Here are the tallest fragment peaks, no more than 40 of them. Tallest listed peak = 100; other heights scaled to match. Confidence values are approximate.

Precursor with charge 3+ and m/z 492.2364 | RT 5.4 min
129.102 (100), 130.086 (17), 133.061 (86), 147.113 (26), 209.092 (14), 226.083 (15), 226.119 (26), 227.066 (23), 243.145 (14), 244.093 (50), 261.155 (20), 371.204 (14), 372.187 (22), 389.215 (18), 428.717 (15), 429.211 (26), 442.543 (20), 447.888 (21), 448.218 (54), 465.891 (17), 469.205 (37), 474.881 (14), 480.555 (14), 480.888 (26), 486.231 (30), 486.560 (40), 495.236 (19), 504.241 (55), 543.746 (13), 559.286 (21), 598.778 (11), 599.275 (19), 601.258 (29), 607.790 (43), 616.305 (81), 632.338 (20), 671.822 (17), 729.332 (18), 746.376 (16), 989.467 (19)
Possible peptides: {"DQNKDQNKDQNK": 0.99}
Modified residues: none
Error: +4.5 ppm
Explained intensity: 70%
Bonds covered: 10 of 11
Matched peaks: {"y(1)-H2O": 129.102, "y(1)-NH3": 130.086, "y(1)": 147.113, "b(2)-H2O": 226.083, "b(2)-NH3": 227.066, "y(2)-H2O": 243.145, "b(2)": 244.093, "y(2)": 261.155, "y(3)-H2O": 371.204, "y(3)-NH3": 372.187, "y(3)": 389.215, "y(7)-H2O(2+)": 428.717, "y(7)-NH3(2+)": 429.211, "b(4)-NH3": 469.205, "b(4)": 486.231, "parent-NH3(3+)": 486.560, "y(8)(2+)": 495.236, "y(4)": 504.241, "b(9)(2+)": 543.746, "y(9)(2+)": 559.286, "b(5)": 601.258, "y(10)-NH3(2+)": 607.790, "y(10)(2+)": 616.305, "y(5)": 632.338, "y(11)-NH3(2+)": 671.822, "y(6)": 746.376, "y(8)": 989.467}

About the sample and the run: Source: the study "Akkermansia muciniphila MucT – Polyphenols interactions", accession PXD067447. The sample was sourced from Akkermansia muciniphila ATCC BAA-835. The proteins had been digested by trypsin. Acquisition: HCD on Orbitrap Exploris 480.